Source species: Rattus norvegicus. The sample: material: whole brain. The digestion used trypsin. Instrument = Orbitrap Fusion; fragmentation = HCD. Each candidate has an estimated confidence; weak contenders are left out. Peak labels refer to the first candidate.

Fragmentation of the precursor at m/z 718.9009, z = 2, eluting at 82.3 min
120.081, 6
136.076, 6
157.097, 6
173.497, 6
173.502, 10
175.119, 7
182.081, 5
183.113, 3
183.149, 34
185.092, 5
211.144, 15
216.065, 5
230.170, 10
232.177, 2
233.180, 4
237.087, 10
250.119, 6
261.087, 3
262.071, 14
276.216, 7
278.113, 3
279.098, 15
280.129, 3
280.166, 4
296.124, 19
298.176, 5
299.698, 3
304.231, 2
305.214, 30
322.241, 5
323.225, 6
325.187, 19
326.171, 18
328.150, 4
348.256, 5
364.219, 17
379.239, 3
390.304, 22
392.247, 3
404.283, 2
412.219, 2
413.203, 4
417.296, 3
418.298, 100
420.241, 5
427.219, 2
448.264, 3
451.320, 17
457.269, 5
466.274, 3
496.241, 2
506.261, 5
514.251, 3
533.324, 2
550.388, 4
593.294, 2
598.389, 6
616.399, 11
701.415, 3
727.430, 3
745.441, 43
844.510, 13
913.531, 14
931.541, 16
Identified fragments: 182.081 y1 +Y; 296.124 y2 +N; 506.261 y4 +PI; 593.294 y5 +S; 418.298 b1 +(+304.21)-L; 616.399 b3 +PT; 745.441 b4 +E; 844.510 b5 +V; 931.541 b6 +S; 278.113 y2-H2O; 279.098 y2-NH3; 598.389 b3-H2O; 727.430 b4-H2O; 913.531 b6-H2O; 390.304 a1; 157.097 internal SP-CO; 183.149 internal PI-CO; 185.092 internal SP; 211.144 internal PI; 280.166 internal SPI-H2O; 298.176 internal SPI; 325.187 internal PIN; 328.150 internal PTE; 412.219 internal SPIN; 413.203 internal EVSP; 427.219 internal PTEV; 514.251 internal PTEVS; 136.076 immonium Y; 305.214 cleaved tag
Peptide call: (+304.21)-LPTEVSPINY - 0.99
Modified residues: a TMTpro tag on the N-terminus
Bond coverage: 7 of 9
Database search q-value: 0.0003
Observed mass: 1435.787 Da